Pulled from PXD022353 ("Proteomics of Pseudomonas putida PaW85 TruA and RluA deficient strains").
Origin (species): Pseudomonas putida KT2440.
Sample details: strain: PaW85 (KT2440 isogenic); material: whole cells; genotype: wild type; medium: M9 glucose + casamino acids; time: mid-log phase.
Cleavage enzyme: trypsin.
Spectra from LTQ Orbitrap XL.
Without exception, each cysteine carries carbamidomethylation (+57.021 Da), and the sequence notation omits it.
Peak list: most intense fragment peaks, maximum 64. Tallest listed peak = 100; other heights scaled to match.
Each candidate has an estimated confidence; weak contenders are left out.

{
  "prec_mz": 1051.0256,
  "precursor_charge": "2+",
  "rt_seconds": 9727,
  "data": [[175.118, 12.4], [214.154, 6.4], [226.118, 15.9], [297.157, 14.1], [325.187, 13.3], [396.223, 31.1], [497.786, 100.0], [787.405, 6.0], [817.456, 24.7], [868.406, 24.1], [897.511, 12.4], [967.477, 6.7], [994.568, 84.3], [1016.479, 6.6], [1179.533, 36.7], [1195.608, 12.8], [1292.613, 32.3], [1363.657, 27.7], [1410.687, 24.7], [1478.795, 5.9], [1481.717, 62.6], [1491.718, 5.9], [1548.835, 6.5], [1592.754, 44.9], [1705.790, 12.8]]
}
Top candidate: APQVLTQALYDNGALGENAR (probable)
Error: -11.1 ppm; Matched intensity: 37%; Measured neutral mass: 2100.037 Da
Peak annotations:
* 175.118 = y1+
* 297.157 = b3+
* 325.187 = int PQV
* 396.223 = b4+
* 787.405 = y8+
* 1016.479 = y10+
* 1179.533 = y11+
* 1292.613 = y12+
* 1363.657 = y13+
* 1491.718 = y14+
* 1592.754 = y15+